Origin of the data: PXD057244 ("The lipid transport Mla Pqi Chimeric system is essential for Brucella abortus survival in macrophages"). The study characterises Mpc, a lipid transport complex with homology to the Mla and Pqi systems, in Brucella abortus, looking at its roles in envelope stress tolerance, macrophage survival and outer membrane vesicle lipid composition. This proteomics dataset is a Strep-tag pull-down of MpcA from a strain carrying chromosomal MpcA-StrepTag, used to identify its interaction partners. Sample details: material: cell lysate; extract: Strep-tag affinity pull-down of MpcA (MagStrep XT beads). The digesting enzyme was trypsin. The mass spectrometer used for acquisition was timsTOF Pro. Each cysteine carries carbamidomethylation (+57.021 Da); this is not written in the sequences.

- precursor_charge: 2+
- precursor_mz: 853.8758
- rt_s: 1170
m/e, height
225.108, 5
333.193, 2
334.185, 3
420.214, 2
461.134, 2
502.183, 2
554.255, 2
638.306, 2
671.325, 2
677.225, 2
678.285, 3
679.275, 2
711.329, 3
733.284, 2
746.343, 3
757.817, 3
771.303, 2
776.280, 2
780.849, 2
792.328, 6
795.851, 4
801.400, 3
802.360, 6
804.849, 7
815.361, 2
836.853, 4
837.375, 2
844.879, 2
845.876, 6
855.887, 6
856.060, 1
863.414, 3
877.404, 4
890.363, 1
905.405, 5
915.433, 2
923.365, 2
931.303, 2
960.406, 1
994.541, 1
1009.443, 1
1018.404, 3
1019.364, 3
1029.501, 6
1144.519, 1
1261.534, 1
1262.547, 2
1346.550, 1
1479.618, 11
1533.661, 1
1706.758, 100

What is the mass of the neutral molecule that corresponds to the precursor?
Computed: 1705.737 Da. Method: (m/z − 1.00728) × 2.

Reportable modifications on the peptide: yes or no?
None.

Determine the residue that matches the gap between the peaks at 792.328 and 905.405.
Taking the difference yields 113.077, in agreement with leucine or isoleucine (L/I), residue mass 113.084.

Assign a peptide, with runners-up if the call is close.
VQGYDDNLMNSHGTR
Certainty: strong
Could also be: none found

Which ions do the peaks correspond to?
333.193 y3+
671.325 y6+
678.285 b6+
679.275 b12-NH3++
757.817 b14-H2O++
792.328 b7+
802.360 y7+
844.879 precursor-H2O++
877.404 a8+
905.405 b8+
915.433 y8+
1029.501 y9+
1144.519 y10+
1479.618 y13+
1706.758 precursor+

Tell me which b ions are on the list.
b6, b7 and b8.